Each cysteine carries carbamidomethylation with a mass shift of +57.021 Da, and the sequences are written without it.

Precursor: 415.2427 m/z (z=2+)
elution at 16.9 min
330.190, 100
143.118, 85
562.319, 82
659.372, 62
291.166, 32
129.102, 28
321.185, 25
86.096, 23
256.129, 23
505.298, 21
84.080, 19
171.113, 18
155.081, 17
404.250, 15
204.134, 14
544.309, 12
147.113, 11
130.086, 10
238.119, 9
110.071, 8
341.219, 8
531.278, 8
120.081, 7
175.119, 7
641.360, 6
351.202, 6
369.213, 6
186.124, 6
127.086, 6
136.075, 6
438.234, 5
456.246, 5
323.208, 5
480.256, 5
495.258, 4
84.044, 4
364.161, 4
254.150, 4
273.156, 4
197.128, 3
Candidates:
  AVPGTLSGK [confident]
PTMs: none
Elemental formula: C36H64N10O12
Calculated mass: 828.4705 Da
Share of listed intensity explained: 89%
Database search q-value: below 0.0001
Protein: Kinesin heavy chain, putative (TGME49_273560, A0A125YU28)
Location: 1538-1546
Measured neutral mass: 828.471 Da
Interpreted peaks: 147.113 -> y1, 204.134 -> y2, 291.166 -> y3, 404.250 -> y4, 505.298 -> y5, 562.319 -> y6, 659.372 -> y7, 330.190 -> y7++, 171.113 -> b2, 129.102 -> y1-H2O, 130.086 -> y1-NH3, 186.124 -> y2-H2O, 273.156 -> y3-H2O, 544.309 -> y6-H2O, 641.360 -> y7-H2O, 321.185 -> y7-H2O++, 143.118 -> a2, 127.086 -> internal PG-CO, 155.081 -> internal PG, 197.128 -> internal VP, 238.119 -> internal PGT-H2O, 254.150 -> internal VPG, 256.129 -> internal PGT, 369.213 -> internal PGTL, 456.246 -> internal PGTLS, 84.080 -> imm K-NH3, 86.096 -> imm L/I

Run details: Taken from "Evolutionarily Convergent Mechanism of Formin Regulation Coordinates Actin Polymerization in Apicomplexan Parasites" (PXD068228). This sample is of Toxoplasma gondii ME49 origin. Recorded for this sample: strain: ME49; extract: in-gel tryptic digest. Protein digestion was performed with trypsin. Measurements were performed with Orbitrap Eclipse as the instrument.